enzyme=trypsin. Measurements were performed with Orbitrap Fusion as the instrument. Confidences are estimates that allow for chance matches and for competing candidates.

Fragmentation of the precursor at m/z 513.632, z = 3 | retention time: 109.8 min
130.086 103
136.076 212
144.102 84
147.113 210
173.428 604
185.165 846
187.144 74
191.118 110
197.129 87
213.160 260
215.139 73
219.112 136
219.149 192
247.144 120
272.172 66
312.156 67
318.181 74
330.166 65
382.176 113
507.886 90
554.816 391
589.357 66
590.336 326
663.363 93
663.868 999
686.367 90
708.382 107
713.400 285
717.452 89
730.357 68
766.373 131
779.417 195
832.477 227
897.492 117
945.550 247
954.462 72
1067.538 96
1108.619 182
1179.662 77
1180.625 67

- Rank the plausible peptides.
  1. IVFAYLDKTDLIK	0.99

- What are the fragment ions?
  y1+ (147.113), y3++ (187.144), y5+ (589.357), y6+ (717.452), y7+ (832.477), y9+ (1108.619), y9++ (554.816), y10+ (1179.662), y10++ (590.336), y11++ (663.868), y12++ (713.400), b2+ (213.160), y1-NH3+ (130.086), a2+ (185.165), internal FA-CO (191.118), internal FA (219.112), internal VF-CO (219.149), internal VF (247.144), internal TDL-H2O (312.156), internal VFA (318.181), internal TDL (330.166), internal FAY (382.176), imm. Y (136.076)

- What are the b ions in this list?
  b2.